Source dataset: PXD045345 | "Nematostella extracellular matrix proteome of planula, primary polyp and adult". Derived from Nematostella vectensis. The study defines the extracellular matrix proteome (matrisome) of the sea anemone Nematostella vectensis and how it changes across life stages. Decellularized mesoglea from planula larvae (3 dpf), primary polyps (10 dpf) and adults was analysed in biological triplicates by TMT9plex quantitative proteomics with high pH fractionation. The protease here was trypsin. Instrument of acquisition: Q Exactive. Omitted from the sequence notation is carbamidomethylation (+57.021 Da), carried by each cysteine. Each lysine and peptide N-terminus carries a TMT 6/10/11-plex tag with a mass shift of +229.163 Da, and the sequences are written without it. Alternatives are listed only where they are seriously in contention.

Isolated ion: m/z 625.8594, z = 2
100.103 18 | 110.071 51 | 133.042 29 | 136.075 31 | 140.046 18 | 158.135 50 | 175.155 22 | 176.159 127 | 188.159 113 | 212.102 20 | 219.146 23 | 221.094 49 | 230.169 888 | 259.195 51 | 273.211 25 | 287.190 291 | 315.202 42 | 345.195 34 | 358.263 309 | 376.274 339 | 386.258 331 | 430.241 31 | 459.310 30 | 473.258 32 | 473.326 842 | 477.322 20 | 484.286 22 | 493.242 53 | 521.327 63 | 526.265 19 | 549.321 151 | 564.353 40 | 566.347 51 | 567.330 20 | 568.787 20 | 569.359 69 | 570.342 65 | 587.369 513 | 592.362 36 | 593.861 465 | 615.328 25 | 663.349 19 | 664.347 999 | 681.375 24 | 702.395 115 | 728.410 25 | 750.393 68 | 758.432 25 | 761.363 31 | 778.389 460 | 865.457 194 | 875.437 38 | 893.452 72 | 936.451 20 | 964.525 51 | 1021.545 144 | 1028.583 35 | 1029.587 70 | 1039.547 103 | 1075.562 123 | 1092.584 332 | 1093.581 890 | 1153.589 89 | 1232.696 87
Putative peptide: GVYDNPK
Confidence: 0.99
PTMs: only the fixed ones | Precursor mass error: -2.4 ppm | Share of listed intensity explained: 63% | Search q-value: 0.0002 | Stretches of unproven order: none
Fragment annotation: 136.075 -> imm(Y); 212.102 -> internal NP; 230.169 -> tag ion; 259.195 -> a1+; 287.190 -> b1+; 358.263 -> a2+; 376.274 -> y1+; 386.258 -> b2+; 473.326 -> y2+; 521.327 -> a3+; 549.321 -> b3+; 569.359 -> y3-H2O+; 570.342 -> y3-NH3+; 587.369 -> y3+; 664.347 -> b4+; 702.395 -> y4+; 750.393 -> a5+; 761.363 -> b5-NH3+; 778.389 -> b5+; 865.457 -> y5+; 875.437 -> b6+; 964.525 -> y6+